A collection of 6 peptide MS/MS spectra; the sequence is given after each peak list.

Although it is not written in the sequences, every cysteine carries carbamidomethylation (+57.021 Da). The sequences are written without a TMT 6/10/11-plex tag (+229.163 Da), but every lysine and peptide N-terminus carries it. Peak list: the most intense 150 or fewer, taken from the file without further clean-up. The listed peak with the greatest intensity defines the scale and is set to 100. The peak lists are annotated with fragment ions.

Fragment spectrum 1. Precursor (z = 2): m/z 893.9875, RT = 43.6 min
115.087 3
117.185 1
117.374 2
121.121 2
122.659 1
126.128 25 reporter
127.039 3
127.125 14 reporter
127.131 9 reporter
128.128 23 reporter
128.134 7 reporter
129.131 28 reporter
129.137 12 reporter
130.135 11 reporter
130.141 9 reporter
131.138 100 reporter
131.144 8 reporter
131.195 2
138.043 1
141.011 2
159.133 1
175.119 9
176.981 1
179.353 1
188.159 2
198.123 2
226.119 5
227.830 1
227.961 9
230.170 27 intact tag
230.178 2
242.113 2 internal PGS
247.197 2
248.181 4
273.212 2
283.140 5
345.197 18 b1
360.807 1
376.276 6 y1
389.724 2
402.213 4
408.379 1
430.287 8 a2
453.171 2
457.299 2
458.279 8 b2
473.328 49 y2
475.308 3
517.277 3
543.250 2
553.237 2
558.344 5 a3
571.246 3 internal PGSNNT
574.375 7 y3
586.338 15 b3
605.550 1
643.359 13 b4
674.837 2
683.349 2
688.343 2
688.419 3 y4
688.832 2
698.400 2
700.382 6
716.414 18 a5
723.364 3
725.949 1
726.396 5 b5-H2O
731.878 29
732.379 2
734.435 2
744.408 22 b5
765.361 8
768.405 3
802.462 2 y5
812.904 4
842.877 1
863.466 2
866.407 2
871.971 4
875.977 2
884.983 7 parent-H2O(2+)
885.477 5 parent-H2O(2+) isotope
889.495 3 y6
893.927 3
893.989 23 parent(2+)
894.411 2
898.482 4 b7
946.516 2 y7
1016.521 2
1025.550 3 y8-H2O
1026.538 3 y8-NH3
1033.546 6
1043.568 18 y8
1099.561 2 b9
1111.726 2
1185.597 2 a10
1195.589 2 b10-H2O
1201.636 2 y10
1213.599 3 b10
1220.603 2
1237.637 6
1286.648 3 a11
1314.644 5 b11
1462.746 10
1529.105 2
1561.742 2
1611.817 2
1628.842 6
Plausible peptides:
1. DLQGTPGSNNTPK - near certain, 99%
Formula: C70[13C]8H129N19[15N]2O26
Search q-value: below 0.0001
Residues the ladder does not order: none

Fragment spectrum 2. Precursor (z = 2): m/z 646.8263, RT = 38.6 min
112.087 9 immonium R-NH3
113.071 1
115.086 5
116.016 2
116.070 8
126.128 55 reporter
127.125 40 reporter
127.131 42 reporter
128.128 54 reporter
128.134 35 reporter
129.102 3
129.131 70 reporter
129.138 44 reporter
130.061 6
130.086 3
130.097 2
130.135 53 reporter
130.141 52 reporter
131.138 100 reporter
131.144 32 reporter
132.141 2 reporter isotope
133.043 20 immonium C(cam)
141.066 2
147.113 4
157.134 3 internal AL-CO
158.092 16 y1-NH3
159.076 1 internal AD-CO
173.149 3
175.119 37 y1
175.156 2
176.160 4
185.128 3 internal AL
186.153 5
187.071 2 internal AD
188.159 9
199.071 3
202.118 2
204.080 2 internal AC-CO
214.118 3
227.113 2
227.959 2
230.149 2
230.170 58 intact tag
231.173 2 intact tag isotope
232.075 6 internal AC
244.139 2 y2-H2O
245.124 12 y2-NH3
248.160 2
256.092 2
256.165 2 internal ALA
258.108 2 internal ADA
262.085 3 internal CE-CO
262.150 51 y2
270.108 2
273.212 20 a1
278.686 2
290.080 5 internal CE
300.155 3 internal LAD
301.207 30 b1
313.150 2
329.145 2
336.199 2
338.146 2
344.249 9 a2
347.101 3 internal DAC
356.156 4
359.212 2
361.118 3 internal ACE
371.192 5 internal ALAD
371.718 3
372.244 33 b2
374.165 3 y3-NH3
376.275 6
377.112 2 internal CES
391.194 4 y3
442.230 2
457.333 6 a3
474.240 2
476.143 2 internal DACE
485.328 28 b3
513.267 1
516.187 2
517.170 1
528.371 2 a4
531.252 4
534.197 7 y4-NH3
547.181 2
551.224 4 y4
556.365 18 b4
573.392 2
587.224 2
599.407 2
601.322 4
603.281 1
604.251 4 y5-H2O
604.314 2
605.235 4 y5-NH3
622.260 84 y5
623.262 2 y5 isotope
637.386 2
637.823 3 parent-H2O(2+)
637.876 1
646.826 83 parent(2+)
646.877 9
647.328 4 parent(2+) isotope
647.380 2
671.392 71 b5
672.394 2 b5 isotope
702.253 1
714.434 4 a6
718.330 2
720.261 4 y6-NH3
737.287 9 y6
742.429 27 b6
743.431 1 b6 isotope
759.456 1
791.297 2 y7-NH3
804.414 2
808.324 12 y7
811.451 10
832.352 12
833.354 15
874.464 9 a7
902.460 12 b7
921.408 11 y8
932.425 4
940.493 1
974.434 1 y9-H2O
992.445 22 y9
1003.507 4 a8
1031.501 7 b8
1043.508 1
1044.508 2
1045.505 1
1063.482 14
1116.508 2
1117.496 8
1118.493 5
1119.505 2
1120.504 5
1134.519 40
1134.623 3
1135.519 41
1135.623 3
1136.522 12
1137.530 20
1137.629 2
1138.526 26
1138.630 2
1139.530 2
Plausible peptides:
1. AALADACESR - near certain, 99%
Formula: C49[13C]4H90N15[15N]O19S
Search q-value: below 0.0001
Residues the ladder does not order: none

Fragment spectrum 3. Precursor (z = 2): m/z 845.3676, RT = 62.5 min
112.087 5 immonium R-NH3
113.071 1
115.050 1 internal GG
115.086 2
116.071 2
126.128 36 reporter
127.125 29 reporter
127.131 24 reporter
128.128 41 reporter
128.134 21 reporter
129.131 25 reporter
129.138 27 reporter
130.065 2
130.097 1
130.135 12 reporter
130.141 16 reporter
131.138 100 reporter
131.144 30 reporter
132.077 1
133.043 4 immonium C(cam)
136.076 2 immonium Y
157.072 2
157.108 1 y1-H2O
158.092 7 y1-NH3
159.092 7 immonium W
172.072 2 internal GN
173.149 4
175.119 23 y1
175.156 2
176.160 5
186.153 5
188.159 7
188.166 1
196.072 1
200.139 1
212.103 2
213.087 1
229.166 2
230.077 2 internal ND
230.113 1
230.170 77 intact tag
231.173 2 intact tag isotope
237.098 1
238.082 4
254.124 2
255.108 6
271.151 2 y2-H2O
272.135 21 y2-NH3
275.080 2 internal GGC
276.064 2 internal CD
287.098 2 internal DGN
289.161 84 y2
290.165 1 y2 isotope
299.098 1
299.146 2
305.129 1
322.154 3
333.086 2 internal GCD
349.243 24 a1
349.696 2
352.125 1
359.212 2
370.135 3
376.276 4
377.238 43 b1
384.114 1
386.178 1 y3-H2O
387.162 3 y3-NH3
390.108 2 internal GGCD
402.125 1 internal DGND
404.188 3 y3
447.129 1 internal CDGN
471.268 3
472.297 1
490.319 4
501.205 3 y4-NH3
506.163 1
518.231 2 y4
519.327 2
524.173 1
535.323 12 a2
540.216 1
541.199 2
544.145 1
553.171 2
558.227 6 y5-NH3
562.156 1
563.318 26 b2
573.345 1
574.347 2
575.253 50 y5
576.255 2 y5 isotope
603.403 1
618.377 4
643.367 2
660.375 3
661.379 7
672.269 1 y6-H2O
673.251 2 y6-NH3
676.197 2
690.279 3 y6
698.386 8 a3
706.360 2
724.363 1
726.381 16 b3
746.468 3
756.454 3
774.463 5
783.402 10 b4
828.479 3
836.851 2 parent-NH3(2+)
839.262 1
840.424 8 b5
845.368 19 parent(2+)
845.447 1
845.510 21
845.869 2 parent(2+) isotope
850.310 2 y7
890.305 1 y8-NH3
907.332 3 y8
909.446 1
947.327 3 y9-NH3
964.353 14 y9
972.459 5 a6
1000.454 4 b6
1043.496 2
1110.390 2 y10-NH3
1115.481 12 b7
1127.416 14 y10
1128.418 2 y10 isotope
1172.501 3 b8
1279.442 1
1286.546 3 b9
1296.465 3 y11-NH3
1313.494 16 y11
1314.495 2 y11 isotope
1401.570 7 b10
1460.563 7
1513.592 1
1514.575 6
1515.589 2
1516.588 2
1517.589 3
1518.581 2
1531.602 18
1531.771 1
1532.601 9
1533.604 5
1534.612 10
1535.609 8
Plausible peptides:
1. FWYGGCDGNDNR - near certain, 99%
Formula: C70[13C]4H101N20[15N]O23S
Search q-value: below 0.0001
Residues the ladder does not order: none

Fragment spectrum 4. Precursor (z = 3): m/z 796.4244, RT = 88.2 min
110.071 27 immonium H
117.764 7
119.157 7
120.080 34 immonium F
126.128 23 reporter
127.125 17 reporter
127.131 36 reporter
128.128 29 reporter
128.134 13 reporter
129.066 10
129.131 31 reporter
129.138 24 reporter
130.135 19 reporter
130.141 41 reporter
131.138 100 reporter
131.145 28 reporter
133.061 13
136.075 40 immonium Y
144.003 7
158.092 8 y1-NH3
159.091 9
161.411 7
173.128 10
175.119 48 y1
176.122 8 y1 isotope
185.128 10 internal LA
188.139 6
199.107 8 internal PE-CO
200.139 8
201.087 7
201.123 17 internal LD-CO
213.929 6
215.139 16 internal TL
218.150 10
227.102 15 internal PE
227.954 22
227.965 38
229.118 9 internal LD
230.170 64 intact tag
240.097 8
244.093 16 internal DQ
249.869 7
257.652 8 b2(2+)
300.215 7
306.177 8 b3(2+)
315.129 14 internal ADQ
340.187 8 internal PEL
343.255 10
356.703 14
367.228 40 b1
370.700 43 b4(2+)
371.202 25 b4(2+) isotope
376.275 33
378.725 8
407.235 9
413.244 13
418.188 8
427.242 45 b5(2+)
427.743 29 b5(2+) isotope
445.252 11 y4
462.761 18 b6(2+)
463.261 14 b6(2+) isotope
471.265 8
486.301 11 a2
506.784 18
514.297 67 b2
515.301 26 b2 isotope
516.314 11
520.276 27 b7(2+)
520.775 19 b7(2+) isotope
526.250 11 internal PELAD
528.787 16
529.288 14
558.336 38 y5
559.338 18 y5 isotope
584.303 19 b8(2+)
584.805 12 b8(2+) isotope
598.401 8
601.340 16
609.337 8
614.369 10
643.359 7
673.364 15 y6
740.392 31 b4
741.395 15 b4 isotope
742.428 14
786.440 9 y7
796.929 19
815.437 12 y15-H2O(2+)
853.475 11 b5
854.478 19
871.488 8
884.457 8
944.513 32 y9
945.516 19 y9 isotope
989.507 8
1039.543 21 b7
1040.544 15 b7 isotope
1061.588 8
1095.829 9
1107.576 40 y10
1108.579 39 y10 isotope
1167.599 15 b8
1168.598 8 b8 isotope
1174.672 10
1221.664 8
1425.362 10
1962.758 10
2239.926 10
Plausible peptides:
1. HFPELADQIYGTLDIAAQR - near certain, 99%
Formula: C105[13C]4H168N27[15N]O32
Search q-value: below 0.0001
Residues the ladder does not order: G11-T12, A16-Q18

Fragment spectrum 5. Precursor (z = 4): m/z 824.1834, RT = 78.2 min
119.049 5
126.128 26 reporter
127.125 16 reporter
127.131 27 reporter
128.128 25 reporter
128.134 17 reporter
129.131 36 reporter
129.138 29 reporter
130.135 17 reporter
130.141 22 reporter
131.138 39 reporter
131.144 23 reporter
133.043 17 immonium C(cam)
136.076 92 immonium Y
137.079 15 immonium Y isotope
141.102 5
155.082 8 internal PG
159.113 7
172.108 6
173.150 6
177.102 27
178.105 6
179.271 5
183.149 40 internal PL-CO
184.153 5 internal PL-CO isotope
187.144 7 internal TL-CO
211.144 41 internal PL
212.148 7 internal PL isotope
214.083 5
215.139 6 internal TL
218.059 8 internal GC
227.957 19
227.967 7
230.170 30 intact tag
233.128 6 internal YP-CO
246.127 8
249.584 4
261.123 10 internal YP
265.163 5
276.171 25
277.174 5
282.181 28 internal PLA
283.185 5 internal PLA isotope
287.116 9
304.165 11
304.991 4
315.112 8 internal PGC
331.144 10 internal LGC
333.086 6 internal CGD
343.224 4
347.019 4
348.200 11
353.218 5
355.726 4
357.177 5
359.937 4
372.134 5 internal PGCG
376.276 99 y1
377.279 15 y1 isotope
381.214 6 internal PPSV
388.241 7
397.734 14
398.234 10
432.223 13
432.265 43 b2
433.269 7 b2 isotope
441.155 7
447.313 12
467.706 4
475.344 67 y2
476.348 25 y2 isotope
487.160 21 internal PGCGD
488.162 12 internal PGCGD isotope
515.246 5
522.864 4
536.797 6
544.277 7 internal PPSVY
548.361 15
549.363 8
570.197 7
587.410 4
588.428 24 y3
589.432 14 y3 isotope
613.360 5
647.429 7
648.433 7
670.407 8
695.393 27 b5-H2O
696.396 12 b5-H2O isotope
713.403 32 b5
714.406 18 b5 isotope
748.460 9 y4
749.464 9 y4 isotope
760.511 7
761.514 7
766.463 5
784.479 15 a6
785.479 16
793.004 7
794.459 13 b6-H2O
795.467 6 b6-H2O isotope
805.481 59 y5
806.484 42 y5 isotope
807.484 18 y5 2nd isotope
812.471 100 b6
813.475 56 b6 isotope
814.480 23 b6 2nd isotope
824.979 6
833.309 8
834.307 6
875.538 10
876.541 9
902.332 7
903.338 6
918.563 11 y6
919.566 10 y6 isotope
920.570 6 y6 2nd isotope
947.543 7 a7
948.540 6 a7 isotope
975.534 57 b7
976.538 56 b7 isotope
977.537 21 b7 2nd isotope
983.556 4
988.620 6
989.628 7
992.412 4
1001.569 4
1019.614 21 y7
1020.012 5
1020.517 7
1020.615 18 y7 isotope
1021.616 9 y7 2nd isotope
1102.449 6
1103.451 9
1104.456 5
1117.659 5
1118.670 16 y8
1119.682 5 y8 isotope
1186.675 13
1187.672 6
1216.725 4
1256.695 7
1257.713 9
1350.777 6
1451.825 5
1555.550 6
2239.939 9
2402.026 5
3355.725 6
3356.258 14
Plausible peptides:
1. TTPPSVYPLAPGCGDTTGSSVTLGCLVK - very likely, 90%
Formula: C138[13C]8H239N33[15N]2O46S2
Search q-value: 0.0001
Residues the ladder does not order: T1-T2, P3-S5, P8-S20

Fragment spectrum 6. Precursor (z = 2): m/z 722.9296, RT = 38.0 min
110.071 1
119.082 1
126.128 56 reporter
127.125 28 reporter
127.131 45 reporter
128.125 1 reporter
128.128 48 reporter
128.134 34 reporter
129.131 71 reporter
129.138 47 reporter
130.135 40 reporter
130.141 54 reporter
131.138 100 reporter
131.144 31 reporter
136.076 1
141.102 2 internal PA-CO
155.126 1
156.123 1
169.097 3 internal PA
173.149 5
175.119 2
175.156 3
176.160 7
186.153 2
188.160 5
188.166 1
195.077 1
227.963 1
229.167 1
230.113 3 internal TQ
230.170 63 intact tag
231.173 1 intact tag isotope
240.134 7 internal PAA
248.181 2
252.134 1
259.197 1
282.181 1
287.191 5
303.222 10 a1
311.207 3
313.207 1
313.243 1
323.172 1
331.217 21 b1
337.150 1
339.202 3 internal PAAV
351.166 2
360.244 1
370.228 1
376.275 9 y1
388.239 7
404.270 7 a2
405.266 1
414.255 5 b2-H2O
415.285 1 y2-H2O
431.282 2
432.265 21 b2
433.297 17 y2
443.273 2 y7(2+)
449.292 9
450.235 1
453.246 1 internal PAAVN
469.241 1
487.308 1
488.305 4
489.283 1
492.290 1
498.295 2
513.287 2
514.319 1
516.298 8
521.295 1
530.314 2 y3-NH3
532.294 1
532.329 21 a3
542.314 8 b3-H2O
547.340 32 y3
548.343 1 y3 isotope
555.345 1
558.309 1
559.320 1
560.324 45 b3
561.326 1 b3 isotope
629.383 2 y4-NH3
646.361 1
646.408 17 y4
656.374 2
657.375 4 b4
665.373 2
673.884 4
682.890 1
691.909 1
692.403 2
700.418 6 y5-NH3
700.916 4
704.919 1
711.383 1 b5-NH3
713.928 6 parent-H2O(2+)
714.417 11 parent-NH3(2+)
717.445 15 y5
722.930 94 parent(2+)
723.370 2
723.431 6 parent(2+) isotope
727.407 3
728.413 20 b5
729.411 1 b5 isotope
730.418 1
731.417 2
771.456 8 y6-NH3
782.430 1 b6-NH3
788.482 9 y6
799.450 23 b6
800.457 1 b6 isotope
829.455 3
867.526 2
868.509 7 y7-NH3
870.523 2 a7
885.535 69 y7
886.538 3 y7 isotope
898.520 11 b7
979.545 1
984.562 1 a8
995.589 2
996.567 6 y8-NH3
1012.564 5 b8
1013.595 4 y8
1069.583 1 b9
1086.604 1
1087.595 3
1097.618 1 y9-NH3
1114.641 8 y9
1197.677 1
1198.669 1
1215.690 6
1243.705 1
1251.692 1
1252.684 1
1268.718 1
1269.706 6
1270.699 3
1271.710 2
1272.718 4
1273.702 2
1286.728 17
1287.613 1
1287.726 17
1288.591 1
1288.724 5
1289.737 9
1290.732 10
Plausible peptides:
1. TTQPAAVNGK - near certain, 99%
Formula: C57[13C]8H111N15[15N]2O19
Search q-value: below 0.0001
Residues the ladder does not order: none

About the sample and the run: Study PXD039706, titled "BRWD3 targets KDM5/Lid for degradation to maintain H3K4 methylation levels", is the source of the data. Species of origin: Drosophila melanogaster. The study asks how the Cul4-DDB1 substrate receptor BRWD3 controls H3K4 methylation in Drosophila. Anti-HA immunoprecipitates from embryos expressing BRWD3-HA and from Oregon-R control embryos (three biological replicates each) were TMT-labelled, pooled and analysed together to find BRWD3 interactors. The digest was prepared with trypsin. The peptide ions were fragmented by HCD; the mass spectrometer was Orbitrap Fusion.